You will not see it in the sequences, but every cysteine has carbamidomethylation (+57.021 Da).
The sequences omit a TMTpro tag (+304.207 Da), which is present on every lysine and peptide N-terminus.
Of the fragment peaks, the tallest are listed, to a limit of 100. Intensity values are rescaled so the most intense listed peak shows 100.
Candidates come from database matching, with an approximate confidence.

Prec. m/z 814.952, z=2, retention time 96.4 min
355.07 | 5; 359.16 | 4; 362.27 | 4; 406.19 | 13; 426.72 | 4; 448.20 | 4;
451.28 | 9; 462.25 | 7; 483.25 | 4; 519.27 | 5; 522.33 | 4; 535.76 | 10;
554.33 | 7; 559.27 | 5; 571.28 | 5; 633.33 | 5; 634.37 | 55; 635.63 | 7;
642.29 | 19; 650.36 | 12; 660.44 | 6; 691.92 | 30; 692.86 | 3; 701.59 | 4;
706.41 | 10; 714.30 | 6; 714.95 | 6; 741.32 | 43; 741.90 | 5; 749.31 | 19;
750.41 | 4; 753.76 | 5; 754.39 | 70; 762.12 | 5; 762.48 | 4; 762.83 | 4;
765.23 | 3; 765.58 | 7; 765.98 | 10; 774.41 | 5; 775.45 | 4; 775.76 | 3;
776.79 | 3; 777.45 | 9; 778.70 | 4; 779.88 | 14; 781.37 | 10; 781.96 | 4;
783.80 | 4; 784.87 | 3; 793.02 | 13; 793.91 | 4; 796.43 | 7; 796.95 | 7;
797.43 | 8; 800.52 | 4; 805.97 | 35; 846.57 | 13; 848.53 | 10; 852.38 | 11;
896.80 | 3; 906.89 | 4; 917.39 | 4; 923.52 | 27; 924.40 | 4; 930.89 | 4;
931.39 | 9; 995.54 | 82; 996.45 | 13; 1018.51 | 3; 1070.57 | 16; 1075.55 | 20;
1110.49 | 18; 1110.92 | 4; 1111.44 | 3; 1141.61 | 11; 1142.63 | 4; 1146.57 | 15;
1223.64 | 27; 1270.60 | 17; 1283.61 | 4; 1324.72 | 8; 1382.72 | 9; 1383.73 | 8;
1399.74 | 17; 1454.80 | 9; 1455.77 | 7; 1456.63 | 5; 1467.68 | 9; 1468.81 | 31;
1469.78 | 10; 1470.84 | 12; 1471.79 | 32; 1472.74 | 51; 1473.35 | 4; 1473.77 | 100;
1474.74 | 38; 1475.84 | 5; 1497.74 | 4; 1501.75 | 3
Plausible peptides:
#1 TIDFAAFAEIAR (0.99)
PTMs: only the fixed ones
Elemental formula: C69[13C]7H118N16[15N]2O21
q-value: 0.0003
Protein match: Serine hydroxymethyltransferase (glyA, A0A291QEP3)
Protein positions: 191-202
Measured neutral mass: 1627.889 Da
Explained peaks: 359.16 = y3, 406.19 = b1, 519.27 = b2, 559.27 = y5, 634.37 = b3, 706.41 = y6, 777.45 = y7, 781.37 = b4, 805.97 = p-H2O++, 848.53 = y8, 852.38 = b5, 923.52 = b6, 924.40 = b6 iso1, 995.54 = y9, 996.45 = y9 iso1, 1070.57 = b7, 1110.49 = y10, 1141.61 = b8, 1142.63 = b8 iso1, 1223.64 = y11, 1270.60 = b9, 1383.73 = b10, 1454.80 = b11, 1455.77 = b11 iso1

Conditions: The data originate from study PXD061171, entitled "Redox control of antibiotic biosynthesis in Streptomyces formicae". The sample originates from Streptomyces formicae. Sample details: material: whole-cell biomass; medium: SFM agar; time: 5 days growth. The enzyme used for digestion was trypsin. The instrument in this experiment was Orbitrap Eclipse; ions were fragmented by CID. Expect fragment mass errors of up to 0.5 m/z.